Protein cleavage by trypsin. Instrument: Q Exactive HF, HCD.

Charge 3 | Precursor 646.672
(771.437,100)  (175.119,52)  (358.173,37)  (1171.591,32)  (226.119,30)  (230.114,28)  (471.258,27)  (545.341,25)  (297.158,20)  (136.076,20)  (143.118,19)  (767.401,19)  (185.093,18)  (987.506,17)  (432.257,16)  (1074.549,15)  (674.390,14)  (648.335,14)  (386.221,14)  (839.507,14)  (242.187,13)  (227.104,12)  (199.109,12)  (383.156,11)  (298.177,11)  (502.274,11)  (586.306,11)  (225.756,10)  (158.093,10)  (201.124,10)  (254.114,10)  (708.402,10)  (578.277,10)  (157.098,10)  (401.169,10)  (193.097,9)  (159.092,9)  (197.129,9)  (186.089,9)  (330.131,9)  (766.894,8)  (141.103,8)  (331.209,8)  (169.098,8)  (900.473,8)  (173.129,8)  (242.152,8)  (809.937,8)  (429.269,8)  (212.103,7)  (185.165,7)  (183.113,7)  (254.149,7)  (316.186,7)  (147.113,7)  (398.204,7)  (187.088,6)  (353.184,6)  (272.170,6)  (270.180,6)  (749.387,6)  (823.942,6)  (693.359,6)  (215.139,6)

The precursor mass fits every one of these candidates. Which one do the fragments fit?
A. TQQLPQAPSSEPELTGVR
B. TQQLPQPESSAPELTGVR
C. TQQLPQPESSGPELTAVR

Choice A (TQQLPQAPSSEPELTGVR). Match counts for b and y ions: 16 for A, 10 for B and 4 for C.

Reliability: near certain, 99%
Ions assigned:
ion	m/z
internal AP-CO	141.103
internal GV	157.098
y1-NH3	158.093
internal AP	169.098
y1	175.119
internal PS	185.093
internal LT-H2O	197.129
internal EP-CO	199.109
b2-H2O	212.103
internal LT	215.139
internal PQ	226.119
internal EP	227.104
b2	230.114
internal QL	242.152
internal PQA	297.158
y3	331.209
b3	358.173
y7 2+	386.221
internal PSSE	401.169
y4	432.257
b4	471.258
y5	545.341
y11 2+	586.306
y6	674.390
b7-H2O	749.387
b7	767.401
y7	771.437
y8	900.473
y9	987.506
y10	1074.549
y11	1171.591